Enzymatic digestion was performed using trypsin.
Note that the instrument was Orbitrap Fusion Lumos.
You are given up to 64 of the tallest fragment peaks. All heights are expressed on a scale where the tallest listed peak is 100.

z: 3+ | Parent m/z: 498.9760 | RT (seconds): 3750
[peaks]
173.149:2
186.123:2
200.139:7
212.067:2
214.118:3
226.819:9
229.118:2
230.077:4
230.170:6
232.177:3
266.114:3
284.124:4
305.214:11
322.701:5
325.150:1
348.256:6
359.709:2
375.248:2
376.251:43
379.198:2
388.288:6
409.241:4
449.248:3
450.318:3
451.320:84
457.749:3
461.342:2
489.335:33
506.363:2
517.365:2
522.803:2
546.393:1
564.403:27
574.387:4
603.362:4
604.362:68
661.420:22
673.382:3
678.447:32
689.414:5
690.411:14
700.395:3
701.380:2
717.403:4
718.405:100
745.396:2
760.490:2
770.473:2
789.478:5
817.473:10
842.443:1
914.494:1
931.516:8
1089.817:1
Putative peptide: (+304.21)-ALDNVNLK(+304.21)
Match probability: 50%
Lower-ranked matches: (+304.21)-ALDNVNIK(+304.21) (50%)
I/L variants: identical fragment masses.
Marked peaks for the first candidate: 186.123 = internal NV-CO; 214.118 = internal NV; 229.118 = internal LD; 230.077 = internal DN; 305.214 = cleaved tag; 348.256 = a1; 376.251 = b1; 451.320 = y1; 461.342 = a2; 489.335 = b2; 546.393 = y2-H2O; 564.403 = y2; 604.362 = b3; 661.420 = y3-NH3; 678.447 = y3; 690.411 = a4; 700.395 = b4-H2O; 701.380 = b4-NH3; 718.405 = b4; 760.490 = y4-NH3; 789.478 = a5; 817.473 = b5; 914.494 = b6-NH3; 931.516 = b6